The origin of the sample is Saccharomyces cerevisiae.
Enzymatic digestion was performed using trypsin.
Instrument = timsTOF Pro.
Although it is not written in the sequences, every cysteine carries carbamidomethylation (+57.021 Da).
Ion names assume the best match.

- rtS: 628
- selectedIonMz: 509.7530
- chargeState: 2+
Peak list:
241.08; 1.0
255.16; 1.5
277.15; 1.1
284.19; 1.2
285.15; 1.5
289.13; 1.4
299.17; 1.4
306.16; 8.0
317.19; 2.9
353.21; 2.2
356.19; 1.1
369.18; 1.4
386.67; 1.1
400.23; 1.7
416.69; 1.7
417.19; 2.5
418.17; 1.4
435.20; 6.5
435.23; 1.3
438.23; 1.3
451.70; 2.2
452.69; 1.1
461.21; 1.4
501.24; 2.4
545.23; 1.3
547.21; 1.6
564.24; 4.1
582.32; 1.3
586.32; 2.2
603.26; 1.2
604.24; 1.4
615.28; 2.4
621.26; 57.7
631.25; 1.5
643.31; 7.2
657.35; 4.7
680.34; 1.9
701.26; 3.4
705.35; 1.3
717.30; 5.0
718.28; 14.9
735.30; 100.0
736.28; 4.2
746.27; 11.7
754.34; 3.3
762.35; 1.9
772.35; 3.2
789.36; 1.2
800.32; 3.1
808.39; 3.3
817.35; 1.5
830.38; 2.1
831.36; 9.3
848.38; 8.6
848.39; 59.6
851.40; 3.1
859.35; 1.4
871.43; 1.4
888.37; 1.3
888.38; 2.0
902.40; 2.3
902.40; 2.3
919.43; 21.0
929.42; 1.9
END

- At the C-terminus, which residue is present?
  Residue: arginine (R).

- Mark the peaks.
  306.16 (y2), 435.20 (y3), 564.24 (y4), 621.26 (y5), 735.30 (y6), 848.39 (y7), 919.43 (y8), 284.19 (b3), 289.13 (y2-NH3), 417.19 (y3-H2O), 418.17 (y3-NH3), 547.21 (y4-NH3), 603.26 (y5-H2O), 604.24 (y5-NH3), 717.30 (y6-H2O), 718.28 (y6-NH3), 830.38 (y7-H2O), 831.36 (y7-NH3), 902.40 (y8-NH3), 451.70 (y8-NH3(2+)), 438.23 (b5-NH3), 501.24 (p-NH3(2+)), 285.15 (internal LNG), 299.17 (internal ALN), 356.19 (internal ALNG)

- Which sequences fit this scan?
  1) VALNGEEMR	confident, 99%

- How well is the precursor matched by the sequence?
  By calculation the m/z is 509.7529, which means an error of +0.1 ppm.

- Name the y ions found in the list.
  y2, y3, y4, y5, y6, y7 and y8.